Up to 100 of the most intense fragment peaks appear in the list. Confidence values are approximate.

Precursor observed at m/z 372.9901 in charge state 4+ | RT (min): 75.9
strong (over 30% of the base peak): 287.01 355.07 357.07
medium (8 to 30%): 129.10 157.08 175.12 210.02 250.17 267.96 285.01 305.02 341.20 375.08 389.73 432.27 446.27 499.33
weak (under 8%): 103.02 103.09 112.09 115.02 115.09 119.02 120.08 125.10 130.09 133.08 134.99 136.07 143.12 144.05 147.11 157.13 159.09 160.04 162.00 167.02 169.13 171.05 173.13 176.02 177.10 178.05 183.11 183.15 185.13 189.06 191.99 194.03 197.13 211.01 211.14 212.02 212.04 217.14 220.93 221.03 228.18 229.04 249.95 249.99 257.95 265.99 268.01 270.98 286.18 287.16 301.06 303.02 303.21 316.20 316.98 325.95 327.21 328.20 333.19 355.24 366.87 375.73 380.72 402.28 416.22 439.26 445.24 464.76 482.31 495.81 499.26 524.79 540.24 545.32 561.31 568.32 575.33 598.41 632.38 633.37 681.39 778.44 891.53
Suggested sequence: RKGPELPLVPVKR
Probability correct: 99%
Competing matches: -
Chemical formula: C68H121N21O16
Calculated mass: 1487.9300 Da
Intensity explained: 19%
Bond coverage: 8 of 12
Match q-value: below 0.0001
Order not shown by the fragments: R1-E5
Annotation: imm. R-NH3 at 112.09, y1 at 175.12, y4++ at 250.17, y2-NH3 at 286.18, y2 at 303.21, b6++ at 341.20, b7++ at 389.73, y3 at 402.28, b8++ at 446.27, y4-NH3 at 482.31, b9++ at 495.81, y4 at 499.33, b5 at 568.32, y5 at 598.41, b6 at 681.39, b7 at 778.44, b8 at 891.53

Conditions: Organisms in this study: Homo sapiens and Mus musculus. Peptides were produced with trypsin as the protease. MS instrument: Q Exactive.